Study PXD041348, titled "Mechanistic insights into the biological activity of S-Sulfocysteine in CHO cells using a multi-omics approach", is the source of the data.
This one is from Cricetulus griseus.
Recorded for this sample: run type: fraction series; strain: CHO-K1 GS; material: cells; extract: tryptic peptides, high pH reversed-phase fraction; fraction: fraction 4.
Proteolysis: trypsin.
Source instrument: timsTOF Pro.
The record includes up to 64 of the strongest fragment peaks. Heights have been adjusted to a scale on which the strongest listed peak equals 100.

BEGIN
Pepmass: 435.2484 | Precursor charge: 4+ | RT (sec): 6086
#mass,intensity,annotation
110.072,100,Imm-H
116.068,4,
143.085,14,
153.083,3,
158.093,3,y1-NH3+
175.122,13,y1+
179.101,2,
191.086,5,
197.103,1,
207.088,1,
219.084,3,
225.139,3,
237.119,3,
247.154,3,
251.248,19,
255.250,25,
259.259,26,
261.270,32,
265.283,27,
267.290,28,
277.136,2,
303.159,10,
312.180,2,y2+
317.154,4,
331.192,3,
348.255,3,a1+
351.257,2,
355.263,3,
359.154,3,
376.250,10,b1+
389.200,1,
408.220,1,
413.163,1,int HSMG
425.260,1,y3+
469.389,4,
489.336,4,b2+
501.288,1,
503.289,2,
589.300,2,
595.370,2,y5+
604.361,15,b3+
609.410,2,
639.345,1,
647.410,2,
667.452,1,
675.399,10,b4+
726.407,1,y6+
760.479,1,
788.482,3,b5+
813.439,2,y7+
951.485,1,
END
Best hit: (tmtpro)-ALDAIHSMGLIHR [0.99]
Modified residues: a TMTpro tag on the N-terminus | Theoretical neutral mass: 1736.9680 Da | Error: -2.0 ppm | Intensity explained: 41% | Bond coverage: 11 of 12 | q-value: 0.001 | Measured neutral mass: 1736.964 Da | Peptide ends: one end was not made by the enzyme | Residues the ladder does not order: G9-L10